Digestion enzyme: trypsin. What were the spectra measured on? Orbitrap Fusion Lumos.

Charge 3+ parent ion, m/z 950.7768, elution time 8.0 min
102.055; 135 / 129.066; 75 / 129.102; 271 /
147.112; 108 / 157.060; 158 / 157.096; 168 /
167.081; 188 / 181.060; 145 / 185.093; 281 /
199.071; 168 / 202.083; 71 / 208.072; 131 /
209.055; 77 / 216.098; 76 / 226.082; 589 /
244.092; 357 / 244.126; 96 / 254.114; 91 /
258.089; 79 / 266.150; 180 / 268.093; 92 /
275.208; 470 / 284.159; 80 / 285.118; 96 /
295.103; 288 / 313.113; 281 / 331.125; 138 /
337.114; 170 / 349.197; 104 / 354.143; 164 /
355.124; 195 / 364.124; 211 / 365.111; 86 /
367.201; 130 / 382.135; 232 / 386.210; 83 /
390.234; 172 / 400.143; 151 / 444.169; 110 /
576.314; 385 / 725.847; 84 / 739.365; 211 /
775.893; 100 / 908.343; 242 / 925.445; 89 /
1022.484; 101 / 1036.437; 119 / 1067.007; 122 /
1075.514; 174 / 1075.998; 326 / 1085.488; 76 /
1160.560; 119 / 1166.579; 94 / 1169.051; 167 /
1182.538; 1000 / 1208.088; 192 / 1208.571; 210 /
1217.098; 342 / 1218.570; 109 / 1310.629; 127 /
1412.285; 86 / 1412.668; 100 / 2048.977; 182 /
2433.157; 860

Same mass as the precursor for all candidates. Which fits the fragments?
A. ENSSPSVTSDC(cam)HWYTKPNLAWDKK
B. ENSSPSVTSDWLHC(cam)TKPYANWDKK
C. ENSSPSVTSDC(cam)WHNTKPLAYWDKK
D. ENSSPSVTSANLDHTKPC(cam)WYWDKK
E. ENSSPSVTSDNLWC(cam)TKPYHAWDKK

Option D, ENSSPSVTSANLDHTKPC(cam)WYWDKK.

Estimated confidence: confident, 99%
Peaks accounted for: 102.055 (a1); 129.102 (y1-H2O); 147.112 (y1); 157.096 (int. SP-CO); 167.081 (int. SP-H2O); 185.093 (int. SP); 202.083 (int. NS); 216.098 (a2); 226.082 (b2-H2O); 244.092 (b2); 258.089 (int. PC(cam)); 266.150 (int. PSV-H2O); 275.208 (y2); 284.159 (int. PSV); 313.113 (b3-H2O); 331.125 (b3); 354.143 (int. DHT); 390.234 (y3); 400.143 (b4-H2O); 444.169 (int. PC(cam)W); 576.314 (y4); 739.365 (y5); 908.343 (int. PC(cam)WYWD); 925.445 (y6); 1067.007 (y17-NH3²⁺); 1075.514 (y17²⁺); 1085.488 (y7); 1182.538 (y8); 1208.088 (y20-H2O²⁺); 1208.571 (y20-NH3²⁺); 1217.098 (y20²⁺); 1310.629 (y9); 2048.977 (y16); 2433.157 (y20)